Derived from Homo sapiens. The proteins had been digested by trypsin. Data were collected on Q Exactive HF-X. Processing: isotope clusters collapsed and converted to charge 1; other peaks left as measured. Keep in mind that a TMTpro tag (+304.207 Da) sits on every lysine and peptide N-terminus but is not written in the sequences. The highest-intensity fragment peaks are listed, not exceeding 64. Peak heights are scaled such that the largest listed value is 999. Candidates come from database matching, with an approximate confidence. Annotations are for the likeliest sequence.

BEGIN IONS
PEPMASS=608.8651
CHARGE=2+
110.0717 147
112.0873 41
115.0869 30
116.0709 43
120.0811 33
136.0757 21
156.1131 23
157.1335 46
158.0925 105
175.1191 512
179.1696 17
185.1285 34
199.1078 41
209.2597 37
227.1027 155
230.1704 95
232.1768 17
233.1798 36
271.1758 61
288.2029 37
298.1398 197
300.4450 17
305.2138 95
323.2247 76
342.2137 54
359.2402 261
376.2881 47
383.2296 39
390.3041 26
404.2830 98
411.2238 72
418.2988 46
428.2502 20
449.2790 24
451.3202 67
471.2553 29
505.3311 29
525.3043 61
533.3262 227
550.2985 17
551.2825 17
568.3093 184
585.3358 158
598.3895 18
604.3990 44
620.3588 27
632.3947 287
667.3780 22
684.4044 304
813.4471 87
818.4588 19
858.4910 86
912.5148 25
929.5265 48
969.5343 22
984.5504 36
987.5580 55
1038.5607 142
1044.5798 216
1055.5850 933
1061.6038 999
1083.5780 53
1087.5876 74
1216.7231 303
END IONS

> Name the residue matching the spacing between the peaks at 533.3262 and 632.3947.
The residue matching the gap of 99.0685 is valine (V), residue mass 99.0684.

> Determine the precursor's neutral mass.
(m/z − 1.00728) × 2 = 1215.716 Da.

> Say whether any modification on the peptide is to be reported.
The answer is no.

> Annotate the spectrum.
175.1191: y1
684.4044: y6
1216.7231: precursor
632.3947: b3
359.2402: y3
533.3262: b2
298.1398: internal-PEA
568.3093: y5-17
585.3358: y5
158.0925: y1-17
404.2830: b1
305.2138: intact tag
813.4471: y7
858.4910: b5
411.2238: internal-PEAL
271.1758: y2-17
342.2137: y3-17
929.5265: b6
376.2881: a1
604.3990: a3
112.0873: imm(R-17)
288.2029: y2
471.2553: y4-17
505.3311: a2
667.3780: y6-17

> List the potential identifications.
VEVPEALR
Estimated probability: 0.99
Not ruled out: none

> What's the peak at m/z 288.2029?
m/z 288.2029: y2, the last 2 residues (LR), charge 1+.

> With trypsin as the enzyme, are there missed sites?
None were missed.

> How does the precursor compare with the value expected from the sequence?
The calculated m/z is 608.8647, so the error is +0.7 ppm.

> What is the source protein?
Leiomodin-2 (LMOD2, Q6P5Q4), residues 540 to 547.